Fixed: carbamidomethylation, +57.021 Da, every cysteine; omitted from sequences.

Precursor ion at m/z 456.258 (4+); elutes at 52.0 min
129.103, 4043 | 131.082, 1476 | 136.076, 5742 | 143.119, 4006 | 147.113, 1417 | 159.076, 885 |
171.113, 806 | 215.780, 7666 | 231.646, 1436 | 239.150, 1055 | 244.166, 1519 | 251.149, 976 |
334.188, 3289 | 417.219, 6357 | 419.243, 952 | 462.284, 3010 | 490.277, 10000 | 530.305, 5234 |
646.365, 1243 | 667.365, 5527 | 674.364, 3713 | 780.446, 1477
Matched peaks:
417.22  y4
530.31  y5 +I
667.37  y6 +H
334.19  y6²⁺
780.45  y7 +L
419.24  b3 +VRY
490.28  b4 +A
674.36  b6 +PS
239.15  b2-NH3
462.28  a4
646.37  a6
131.08  int TG-CO
143.12  int GL-CO
159.08  int TG
171.11  int GL
251.15  int LH
136.08  immonium Y
Leading candidate: VRYAPSPTGLLHIGNAR (0.90)
Share of listed intensity explained: 78% | Backbone bonds with an ion: 7 of 16 | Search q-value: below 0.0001 | Protein match: Glutamate--tRNA ligase (gltX, Q8DVX9) | Neutral mass: 1821.003 Da | Residues the ladder does not order: V1-Y3, P5-S6, P7-L10, G14-R17

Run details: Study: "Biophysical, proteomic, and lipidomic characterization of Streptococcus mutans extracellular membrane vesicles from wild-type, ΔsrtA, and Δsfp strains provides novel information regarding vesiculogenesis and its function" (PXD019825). The sample originates from Streptococcus mutans serotype C. Sample details: material: cytoplasmic membrane; medium: Terleckyj defined medium; genotype: sfp deletion. The digestion used trypsin. Spectrometer: Q Exactive HF.